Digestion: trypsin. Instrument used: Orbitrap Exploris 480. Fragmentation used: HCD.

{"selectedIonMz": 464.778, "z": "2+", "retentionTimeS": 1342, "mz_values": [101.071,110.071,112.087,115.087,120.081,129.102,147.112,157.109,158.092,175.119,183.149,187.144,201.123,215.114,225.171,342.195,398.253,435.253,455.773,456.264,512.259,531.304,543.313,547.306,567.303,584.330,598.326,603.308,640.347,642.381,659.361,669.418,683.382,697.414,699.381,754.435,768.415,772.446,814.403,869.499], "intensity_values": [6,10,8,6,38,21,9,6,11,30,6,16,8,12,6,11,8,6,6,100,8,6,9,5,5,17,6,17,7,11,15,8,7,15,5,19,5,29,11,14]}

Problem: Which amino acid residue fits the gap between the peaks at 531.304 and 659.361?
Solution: Peak-to-peak difference 128.057; matches glutamine (Q), residue mass 128.059.

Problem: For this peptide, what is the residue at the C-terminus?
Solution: Arginine (R)

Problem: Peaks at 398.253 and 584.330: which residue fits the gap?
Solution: The gap amounts to 186.077; the matching residue is tryptophan (W) at residue mass 186.079.

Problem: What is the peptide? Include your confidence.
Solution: RLQWLGR (0.99)

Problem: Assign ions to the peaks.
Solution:
101.071,imm. Q
112.087,imm. R-NH3
157.109,y1-H2O
158.092,y1-NH3
175.119,y1
215.114,y2-NH3
398.253,b3
455.773,precursor-H2O^2
456.264,precursor-NH3^2
531.304,y4
567.303,b4-NH3
584.330,b4
659.361,y5
669.418,a5
697.414,b5
754.435,b6
772.446,y6

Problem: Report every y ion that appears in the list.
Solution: y1, y4, y5 and y6.

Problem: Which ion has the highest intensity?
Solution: m/z 456.264 is due to precursor-NH3^2, that is, the whole peptide after loss of ammonia.